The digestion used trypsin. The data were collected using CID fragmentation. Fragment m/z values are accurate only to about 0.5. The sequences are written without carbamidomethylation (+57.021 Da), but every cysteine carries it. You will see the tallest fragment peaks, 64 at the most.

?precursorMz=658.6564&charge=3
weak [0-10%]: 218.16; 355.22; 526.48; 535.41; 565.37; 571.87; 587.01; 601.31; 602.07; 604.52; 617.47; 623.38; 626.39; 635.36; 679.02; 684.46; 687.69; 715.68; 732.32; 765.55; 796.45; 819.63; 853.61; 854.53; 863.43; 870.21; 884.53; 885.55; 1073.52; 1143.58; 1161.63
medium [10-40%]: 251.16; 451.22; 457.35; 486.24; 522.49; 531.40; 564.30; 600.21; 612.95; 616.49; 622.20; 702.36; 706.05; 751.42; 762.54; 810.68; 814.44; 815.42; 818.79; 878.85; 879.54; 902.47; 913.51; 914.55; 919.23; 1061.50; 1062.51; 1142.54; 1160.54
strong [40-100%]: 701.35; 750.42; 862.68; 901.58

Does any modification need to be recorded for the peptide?
None to report.

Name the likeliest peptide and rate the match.
HLSLLADYCSITNMHAK
Confidence in the match: confident

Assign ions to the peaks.
y2	218.16
b2	251.16
y3	355.22
b4 or y8^2+	451.22
b8^2+	457.35
y4	486.24
y9^2+	531.40
b5	564.30
b5 13C	565.37
b10-H2O^2+	571.87
y5	600.21
y5 13C	601.31
y10^2+	612.95
b6	635.36
b12-H2O^2+	679.02
y6	701.35
y6 13C	702.36
y12^2+	706.05
b7-H2O	732.32
b7	750.42
b7 13C	751.42
y13^2+	762.54
y7-H2O	796.45
b14^2+	810.68
y7	814.44
y7 13C	815.42
y14^2+	818.79
y15-H2O^2+	853.61
y15^2+	862.68
b15^2+	878.85
y8-NH3	884.53
y8	901.58
y8 13C	902.47
b8	913.51
y16^2+	919.23
y9	1061.50
y9 13C	1062.51
b9	1073.52
b10-H2O	1142.54
b10-H2O 13C	1143.58
b10	1160.54
b10 13C	1161.63